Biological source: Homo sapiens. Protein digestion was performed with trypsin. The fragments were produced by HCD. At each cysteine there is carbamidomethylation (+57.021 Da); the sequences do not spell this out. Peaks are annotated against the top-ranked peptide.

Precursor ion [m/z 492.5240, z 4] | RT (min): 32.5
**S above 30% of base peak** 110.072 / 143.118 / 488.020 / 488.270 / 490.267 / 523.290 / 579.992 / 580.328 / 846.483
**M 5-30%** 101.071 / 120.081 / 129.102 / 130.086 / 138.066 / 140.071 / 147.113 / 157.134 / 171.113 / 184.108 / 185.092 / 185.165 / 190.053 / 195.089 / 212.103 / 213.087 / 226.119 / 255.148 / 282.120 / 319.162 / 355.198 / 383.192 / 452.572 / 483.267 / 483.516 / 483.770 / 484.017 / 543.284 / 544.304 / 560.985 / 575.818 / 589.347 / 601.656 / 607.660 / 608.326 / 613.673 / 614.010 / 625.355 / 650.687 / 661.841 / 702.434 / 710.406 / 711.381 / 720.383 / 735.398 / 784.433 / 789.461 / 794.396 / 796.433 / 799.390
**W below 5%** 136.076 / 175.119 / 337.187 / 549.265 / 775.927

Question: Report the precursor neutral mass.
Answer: From (m/z − 1.00728) × 4 we get 1966.067 Da.

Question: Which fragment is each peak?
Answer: 147.113 -> y1 +K, 319.162 -> y3 +GD, 282.120 -> y5++ +ED, 543.284 -> y10++, 452.572 -> y12+++ +NR, 490.267 -> y13+++ +L, 784.433 -> y14++ +V, 523.290 -> y14+++, 560.985 -> y15+++ +I, 579.992 -> y16+++ +G, 613.673 -> y17+++ +T, 607.660 -> b17+++, 129.102 -> y1-H2O, 130.086 -> y1-NH3, 212.103 -> b2-H2O, 213.087 -> b2-NH3, 383.192 -> b4-NH3, 101.071 -> a1, 488.020 -> prec-H2O++++, 488.270 -> prec-NH3++++, 143.118 -> int(GI-CO), 171.113 -> int(GI), 580.328 -> y16+++ M+1, 614.010 -> y17+++ M+1

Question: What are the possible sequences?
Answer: QTGIVLNRPVLRGEDGDK [high]

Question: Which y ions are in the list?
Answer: y1, y3, y5, y10, y12, y13, y14, y15, y16 and y17.

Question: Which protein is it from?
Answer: Splicing factor 3B subunit 2 (SF3B2, Q13435), residues 60 to 77.

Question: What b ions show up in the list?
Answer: b17.

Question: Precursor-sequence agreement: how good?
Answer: We calculate m/z 492.5222, so the error is +3.7 ppm.